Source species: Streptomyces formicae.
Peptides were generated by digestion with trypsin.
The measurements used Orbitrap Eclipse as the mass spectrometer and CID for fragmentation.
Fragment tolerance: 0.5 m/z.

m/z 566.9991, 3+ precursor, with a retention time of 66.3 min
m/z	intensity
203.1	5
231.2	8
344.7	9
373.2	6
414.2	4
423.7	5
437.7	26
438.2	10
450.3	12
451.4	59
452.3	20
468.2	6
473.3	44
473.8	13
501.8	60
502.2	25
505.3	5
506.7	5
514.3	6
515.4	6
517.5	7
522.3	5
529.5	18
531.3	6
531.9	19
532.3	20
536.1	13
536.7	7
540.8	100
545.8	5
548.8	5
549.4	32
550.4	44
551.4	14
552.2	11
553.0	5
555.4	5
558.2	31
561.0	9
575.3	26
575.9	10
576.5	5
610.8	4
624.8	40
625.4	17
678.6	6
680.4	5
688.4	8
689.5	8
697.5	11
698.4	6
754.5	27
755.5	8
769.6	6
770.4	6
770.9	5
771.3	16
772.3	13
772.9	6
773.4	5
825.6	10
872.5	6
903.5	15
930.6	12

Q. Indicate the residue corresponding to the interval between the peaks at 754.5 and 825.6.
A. Between the peaks lies a gap of 71.1, matching alanine (A), for which the residue mass is 71.0.

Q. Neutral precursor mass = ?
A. M = (m/z − 1.00728) × 3 = 1697.975 Da.

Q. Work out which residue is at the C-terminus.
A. K (lysine).

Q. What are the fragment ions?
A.
501.8	b7 2+
451.4	y1
473.3	b6 2+
550.4	y2
624.8	b9 2+ or y9 2+
754.5	y4
437.7	b5 2+
532.3	y2-H2O
697.5	y3
825.6	y5
344.7	b3 2+
561.0	p-H2O 3+
688.4	b3
755.5	y4 M+1
373.2	b4 2+
698.4	y3 M+1

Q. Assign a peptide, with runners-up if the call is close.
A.
  (+304.21)-FVHGEAGFVK(+304.21) (firm)

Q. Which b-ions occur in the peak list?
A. b3, b4, b5, b6 and b7.

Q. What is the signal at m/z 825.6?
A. The peak at m/z 825.6 is y5: the last 5 residues (AGFVK), charge 1+.

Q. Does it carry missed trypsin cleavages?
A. None.

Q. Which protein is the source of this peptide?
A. Iron utilization protein (KY5_1423, A0A291Q3Y7), residues 218 to 227.